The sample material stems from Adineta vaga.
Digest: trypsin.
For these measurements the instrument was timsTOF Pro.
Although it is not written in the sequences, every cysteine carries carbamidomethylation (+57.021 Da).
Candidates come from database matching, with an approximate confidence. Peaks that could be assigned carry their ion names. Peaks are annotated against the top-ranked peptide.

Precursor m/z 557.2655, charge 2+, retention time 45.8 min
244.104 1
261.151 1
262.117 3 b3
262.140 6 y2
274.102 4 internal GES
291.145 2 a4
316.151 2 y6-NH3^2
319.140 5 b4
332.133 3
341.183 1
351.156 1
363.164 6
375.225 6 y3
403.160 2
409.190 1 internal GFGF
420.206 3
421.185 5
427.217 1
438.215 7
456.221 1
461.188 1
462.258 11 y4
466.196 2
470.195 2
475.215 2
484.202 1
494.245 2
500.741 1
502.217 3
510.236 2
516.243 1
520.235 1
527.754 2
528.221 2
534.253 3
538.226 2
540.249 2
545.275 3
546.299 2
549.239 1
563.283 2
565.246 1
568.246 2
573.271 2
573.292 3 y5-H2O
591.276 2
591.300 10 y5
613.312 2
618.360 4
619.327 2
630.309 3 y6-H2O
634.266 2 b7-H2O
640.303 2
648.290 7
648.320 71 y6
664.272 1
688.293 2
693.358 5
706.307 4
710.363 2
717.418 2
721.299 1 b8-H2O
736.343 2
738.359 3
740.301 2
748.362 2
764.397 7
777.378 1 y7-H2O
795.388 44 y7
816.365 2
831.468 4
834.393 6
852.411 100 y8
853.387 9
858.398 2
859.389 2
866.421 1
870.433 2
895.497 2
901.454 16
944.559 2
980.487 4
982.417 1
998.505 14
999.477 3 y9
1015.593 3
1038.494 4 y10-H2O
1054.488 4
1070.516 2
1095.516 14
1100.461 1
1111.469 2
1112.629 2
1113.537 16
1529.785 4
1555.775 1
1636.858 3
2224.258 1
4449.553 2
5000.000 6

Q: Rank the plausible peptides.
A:
1) GGFGFGESIDK | confident, 99%

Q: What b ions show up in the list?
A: b3 and b4.

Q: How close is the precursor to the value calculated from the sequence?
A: Theoretical m/z = 557.2642, thus error = +2.3 ppm.

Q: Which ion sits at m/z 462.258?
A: m/z 462.258 = y4; the last 4 residues (SIDK), charge 1+.

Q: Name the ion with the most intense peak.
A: m/z 852.411 is labelled y8, which refers to the last 8 residues (GFGESIDK), charge 1+.